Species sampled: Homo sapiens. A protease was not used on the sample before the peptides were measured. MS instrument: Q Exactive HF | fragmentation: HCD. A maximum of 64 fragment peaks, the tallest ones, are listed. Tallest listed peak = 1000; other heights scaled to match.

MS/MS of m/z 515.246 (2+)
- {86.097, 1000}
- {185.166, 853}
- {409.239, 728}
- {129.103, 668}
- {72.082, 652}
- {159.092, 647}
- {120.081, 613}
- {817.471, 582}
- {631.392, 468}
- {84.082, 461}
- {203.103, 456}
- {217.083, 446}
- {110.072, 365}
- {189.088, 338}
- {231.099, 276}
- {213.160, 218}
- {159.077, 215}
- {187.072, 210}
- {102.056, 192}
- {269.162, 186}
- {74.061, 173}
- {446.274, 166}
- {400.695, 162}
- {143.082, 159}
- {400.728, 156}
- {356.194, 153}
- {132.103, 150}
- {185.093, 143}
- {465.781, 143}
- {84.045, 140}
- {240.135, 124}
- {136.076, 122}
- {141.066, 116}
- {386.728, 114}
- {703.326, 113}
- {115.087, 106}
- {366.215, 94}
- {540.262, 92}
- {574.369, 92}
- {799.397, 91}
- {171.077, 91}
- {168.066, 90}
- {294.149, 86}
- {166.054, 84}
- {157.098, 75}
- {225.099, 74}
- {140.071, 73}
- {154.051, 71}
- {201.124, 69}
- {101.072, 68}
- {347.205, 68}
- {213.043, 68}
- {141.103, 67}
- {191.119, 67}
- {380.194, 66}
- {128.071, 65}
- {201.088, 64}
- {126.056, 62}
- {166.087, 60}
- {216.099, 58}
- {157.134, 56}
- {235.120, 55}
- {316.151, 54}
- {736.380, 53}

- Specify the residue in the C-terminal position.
  Leucine or isoleucine, written L/I.

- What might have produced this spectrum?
  TEENSLSHL
Probability: 0.90

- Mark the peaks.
  74.06 = a1, 84.05 = imm E-H2O, 86.10 = imm L/I, 102.06 = imm E, 110.07 = imm H, 132.10 = y1, 203.10 = a2, 231.10 = b2, 269.16 = y2, 356.19 = y3, 799.40 = y7
Probable co-eluting peptide: VIWGKVTRA, 2+, precursor 515.32. Ions: 213.16 = b2, 347.21 = y3, 446.27 = y4, 574.37 = y5, 631.39 = y6, 817.47 = y7